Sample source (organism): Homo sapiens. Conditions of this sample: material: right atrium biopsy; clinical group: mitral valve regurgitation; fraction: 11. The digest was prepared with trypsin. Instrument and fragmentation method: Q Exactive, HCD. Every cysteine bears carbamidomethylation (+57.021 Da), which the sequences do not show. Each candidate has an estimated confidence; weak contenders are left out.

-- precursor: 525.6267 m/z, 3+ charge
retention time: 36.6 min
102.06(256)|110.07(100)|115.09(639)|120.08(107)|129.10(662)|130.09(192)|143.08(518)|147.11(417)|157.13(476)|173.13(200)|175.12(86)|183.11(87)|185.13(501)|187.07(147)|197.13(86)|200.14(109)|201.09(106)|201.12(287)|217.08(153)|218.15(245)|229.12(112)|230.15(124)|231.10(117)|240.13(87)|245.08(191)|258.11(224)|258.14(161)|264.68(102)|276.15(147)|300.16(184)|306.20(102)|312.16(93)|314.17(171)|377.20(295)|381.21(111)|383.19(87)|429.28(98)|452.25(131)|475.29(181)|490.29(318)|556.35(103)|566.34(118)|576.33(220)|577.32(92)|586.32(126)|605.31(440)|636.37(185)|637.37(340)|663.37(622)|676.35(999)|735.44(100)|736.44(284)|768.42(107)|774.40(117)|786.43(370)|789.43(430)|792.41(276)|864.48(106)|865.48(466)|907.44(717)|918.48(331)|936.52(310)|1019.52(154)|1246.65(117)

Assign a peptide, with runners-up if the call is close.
{"VTKNITEIADLTQ(deam)K": "99%"}

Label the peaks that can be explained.
102.06: imm(E)
129.10: y1-H2O
130.09: y1-NH3
147.11: y1
173.13: a2
183.11: b2-H2O
201.12: b2
258.14: y2-H2O
276.15: y2
300.16: internal-IAD
314.17: internal-EIA
377.20: y3
490.29: y4
556.35: b5
605.31: y5
676.35: y6
768.42: b7-H2O
786.43: b7
789.43: y7
918.48: y8
1019.52: y9
1246.65: y11

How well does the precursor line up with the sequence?
The theoretical value, m/z 525.6260, yields a relative error of +1.2 ppm.